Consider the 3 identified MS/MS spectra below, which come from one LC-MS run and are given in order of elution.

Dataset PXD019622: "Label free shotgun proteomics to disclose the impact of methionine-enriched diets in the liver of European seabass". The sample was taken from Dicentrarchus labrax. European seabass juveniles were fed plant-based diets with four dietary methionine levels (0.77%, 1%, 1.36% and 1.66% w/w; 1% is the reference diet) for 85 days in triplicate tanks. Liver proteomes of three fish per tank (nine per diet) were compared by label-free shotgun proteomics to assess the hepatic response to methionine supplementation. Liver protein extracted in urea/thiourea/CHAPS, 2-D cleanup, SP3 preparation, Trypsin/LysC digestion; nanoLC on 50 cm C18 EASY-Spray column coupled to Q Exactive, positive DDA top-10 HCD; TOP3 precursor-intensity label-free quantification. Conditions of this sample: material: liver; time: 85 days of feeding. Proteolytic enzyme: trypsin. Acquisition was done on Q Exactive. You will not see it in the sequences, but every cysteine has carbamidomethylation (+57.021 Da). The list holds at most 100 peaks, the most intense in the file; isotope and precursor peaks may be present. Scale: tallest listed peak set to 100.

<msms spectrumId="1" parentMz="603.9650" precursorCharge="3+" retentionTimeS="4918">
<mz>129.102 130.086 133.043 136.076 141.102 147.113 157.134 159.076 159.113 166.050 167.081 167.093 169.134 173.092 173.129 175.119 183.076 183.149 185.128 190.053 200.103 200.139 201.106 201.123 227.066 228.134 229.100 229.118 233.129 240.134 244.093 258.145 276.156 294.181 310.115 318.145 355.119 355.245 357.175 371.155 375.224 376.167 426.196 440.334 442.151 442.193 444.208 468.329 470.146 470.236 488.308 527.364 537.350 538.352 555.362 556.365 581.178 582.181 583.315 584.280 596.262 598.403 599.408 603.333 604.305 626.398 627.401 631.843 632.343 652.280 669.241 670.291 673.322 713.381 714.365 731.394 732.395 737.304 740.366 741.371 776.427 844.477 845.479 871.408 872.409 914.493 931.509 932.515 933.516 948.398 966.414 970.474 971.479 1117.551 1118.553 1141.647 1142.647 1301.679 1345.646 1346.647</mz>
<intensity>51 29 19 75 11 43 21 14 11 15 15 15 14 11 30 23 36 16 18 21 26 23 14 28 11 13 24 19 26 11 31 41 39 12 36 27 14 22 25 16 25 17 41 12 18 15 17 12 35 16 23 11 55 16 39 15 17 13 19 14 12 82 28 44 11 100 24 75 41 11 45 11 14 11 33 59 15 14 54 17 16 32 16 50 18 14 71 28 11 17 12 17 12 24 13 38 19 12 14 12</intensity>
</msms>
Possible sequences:
1. AQDGHCPLSLQDLVEK	0.99
PTMs: only the fixed ones
Theoretical neutral mass: 1808.8727 Da
Matched intensity: 35%
Fragment matches: y8 931.51, y6 731.39, y1-18 129.10, b6 669.24, y1 147.11, y2-18 258.15, y2 276.16, y10 1141.65, int(DGH) 310.12, b2-17 183.08, int(DGHC) 470.15, y6-17 714.37, y7 844.48, y1-17 130.09, y8 M+1 932.52, b2 200.10, int(LQD) 357.18, y3 375.22, y4 488.31, imm C(cam) 133.04, y10 M+1 1142.65, b9-18 948.40, int(SLQD) 444.21, y7 M+1 845.48, y6 M+1 732.40, int(GHC) 355.12, b9 966.41, y11 1301.68, y8 M+2 933.52, y6-18 713.38

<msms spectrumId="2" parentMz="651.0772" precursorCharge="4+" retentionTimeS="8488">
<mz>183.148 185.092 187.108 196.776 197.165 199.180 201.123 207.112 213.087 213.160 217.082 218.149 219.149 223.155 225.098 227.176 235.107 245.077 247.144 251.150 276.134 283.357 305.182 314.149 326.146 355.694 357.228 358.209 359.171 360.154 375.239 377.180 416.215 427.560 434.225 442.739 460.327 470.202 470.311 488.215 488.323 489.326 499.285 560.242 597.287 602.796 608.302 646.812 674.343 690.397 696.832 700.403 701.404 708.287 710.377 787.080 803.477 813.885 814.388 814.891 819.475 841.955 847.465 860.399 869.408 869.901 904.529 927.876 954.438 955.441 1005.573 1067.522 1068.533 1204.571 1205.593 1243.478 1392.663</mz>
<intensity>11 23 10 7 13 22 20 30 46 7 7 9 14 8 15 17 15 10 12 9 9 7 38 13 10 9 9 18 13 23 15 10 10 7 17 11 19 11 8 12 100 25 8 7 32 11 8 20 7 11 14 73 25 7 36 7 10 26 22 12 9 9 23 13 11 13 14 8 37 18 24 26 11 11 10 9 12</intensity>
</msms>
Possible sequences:
1. KFVIPDFQSFTSHIDELYESAK	0.99
PTMs: none
Theoretical neutral mass: 2600.2799 Da
Matched intensity: 75%
Fragment matches: b4 488.32, b6 700.40, int(PD) 213.09, y3 305.18, y8 954.44, y6 710.38, y5 597.29, int(SF-28) 207.11, y9 1067.52, y14^2+ 813.89, b4 M+1 489.33, b6 M+1 701.40, int(PDF) 360.15, b7 847.47, int(PD-28) 185.09, y14^2+ M+1 814.39, y2-17 201.12, p-17^4+ 646.81, a4 460.33, y8 M+1 955.44, b3-17 358.21, y4 434.23, int(SF) 235.11, b3 375.24, int(SH) 225.10, int(FV-28) 219.15, y12^2+ 696.83, y12 1392.66, y14^2+ M+2 814.89, int(PDFQ) 488.22, int(FV) 247.14, y15-17^2+ 869.41, y10 1204.57, y9 M+1 1068.53, y10^2+ 602.80, int(TSH) 326.15, int(DE) 245.08, y4-18 416.22, a7 819.48, int(FQ) 276.13, b3-18 357.23, int(HI) 251.15, y6^2+ 355.69, y2 218.15, b4-18 470.31, int(HI-28) 223.16, int(ES) 217.08, int(VI) 213.16

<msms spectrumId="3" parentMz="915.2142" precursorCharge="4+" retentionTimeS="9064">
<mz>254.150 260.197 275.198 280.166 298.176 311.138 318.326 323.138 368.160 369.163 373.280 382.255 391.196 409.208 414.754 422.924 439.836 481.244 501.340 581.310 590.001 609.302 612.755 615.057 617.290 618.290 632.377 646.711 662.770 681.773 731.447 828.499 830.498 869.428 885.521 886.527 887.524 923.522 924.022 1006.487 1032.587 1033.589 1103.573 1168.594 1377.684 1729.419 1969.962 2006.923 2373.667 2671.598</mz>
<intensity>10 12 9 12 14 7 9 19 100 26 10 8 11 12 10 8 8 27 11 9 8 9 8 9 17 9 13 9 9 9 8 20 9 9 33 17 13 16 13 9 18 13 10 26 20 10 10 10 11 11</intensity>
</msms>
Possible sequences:
1. GYFIQPTVFGDVEDNMTIAREEIFGPVMQILK	0.90
PTMs: none
Theoretical neutral mass: 3656.8259 Da
Matched intensity: 58%
Fragment matches: b3 368.16, y8 885.52, b4 481.24, b3 M+1 369.16, y7 828.50, y9 1032.59, y8 M+1 886.53, int(PTVFGD) 617.29, int(PTV) 298.18, y9 M+1 1033.59, y5 632.38, y8 M+2 887.52, int(PTV-18) 280.17, y2 260.20, y4 501.34, y3 373.28, y7^2+ 414.75, int(GPV) 254.15, a5 581.31, b5 609.30, int(PTVFGD) M+1 618.29, y6 731.45, int(YF) 311.14